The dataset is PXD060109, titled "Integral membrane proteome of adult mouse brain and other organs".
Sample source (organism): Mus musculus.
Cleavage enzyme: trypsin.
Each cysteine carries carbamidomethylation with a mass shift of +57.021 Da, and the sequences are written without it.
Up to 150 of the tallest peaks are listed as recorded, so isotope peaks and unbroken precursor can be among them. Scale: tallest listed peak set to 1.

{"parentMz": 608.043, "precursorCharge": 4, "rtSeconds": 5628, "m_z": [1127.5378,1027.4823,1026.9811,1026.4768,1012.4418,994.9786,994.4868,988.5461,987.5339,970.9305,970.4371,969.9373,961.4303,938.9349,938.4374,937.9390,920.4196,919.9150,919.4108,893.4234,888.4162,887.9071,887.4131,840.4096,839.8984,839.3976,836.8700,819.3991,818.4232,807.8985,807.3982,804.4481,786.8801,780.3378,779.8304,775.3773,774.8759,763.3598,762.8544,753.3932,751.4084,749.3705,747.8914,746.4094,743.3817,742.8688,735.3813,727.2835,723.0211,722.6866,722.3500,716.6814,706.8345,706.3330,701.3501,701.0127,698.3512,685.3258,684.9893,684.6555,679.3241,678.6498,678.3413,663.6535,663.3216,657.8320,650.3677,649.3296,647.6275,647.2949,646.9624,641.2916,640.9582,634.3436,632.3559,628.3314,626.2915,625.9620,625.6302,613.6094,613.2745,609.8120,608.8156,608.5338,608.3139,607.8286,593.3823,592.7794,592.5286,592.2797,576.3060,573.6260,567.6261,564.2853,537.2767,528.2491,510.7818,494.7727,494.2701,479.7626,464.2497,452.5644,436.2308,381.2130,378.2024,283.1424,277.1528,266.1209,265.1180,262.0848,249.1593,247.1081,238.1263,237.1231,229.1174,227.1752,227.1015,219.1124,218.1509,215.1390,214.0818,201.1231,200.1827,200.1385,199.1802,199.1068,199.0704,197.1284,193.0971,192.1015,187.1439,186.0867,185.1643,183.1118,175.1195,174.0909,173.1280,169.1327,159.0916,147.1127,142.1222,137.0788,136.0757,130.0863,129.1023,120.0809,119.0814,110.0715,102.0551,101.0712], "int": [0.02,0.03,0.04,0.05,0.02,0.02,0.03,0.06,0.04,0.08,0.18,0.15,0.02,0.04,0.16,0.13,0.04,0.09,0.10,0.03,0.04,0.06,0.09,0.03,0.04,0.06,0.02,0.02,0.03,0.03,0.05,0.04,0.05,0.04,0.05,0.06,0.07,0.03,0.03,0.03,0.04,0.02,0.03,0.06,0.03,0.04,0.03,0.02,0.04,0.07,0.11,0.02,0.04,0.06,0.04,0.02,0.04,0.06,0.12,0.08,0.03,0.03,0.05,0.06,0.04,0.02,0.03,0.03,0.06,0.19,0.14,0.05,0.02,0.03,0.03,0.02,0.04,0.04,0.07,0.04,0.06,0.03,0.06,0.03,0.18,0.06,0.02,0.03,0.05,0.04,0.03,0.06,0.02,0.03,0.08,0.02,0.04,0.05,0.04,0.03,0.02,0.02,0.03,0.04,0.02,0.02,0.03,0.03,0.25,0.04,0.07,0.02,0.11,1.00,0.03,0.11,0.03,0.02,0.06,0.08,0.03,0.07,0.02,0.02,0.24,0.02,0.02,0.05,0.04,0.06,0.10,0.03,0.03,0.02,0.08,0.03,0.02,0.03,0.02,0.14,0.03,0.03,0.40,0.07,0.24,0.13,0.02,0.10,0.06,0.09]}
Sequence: TYILTCEHDVLRDDGIM[+15.9949]YAK (secure)
Theoretical neutral mass: 2428.1403 Da
Matched intensity: 65%
Taxon: Mus musculus
Ions assigned:
147.1127 → y1
218.1509 → y2
381.2130 → y3
528.2491 → y4
698.3512 → y6
774.8759 → y13^2
839.3976 → y14^2
919.4108 → y15^2
613.2745 → y15^3
969.9373 → y16^2
646.9624 → y16^3
1026.4768 → y17^2
684.6555 → y17^3
722.3500 → y18^3
265.1180 → b2
378.2024 → b3
129.1023 → y1-H2O
130.0863 → y1-NH3
200.1385 → y2-H2O
201.1231 → y2-NH3
464.2497 → y4-CH4SO
807.3982 → y14-CH4SO^2
887.4131 → y15-CH4SO^2
937.9390 → y16-CH4SO^2
994.4868 → y17-CH4SO^2
247.1081 → b2-H2O
742.8688 → b12-NH3^2
237.1231 → a2
187.1439 → internal LT-CO
197.1284 → internal LT-H2O
199.1802 → internal IL-CO
215.1390 → internal LT
227.1752 → internal IL
249.1593 → internal YI-CO
262.0848 → internal TC
277.1528 → internal YI
102.0551 → Imm-E
110.0715 → Imm-H
136.0757 → Imm-Y
137.0788 → Imm-Y isotope
200.1827 → internal IL-CO isotope
238.1263 → a2 isotope
266.1209 → b2 isotope
613.6094 → y15^3 isotope
647.2949 → y16^3 isotope
647.6275 → y16^3 2nd isotope
684.9893 → y17^3 isotope
685.3258 → y17^3 2nd isotope
722.6866 → y18^3 isotope
723.0211 → y18^3 2nd isotope
775.3773 → y13^2 isotope
807.8985 → y14-CH4SO^2 isotope
839.8984 → y14^2 isotope
887.9071 → y15-CH4SO^2 isotope
888.4162 → y15-CH4SO^2 2nd isotope
919.9150 → y15^2 isotope
920.4196 → y15^2 2nd isotope
938.4374 → y16-CH4SO^2 isotope
938.9349 → y16-CH4SO^2 2nd isotope
970.4371 → y16^2 isotope
970.9305 → y16^2 2nd isotope
1026.9811 → y17^2 isotope
1027.4823 → y17^2 2nd isotope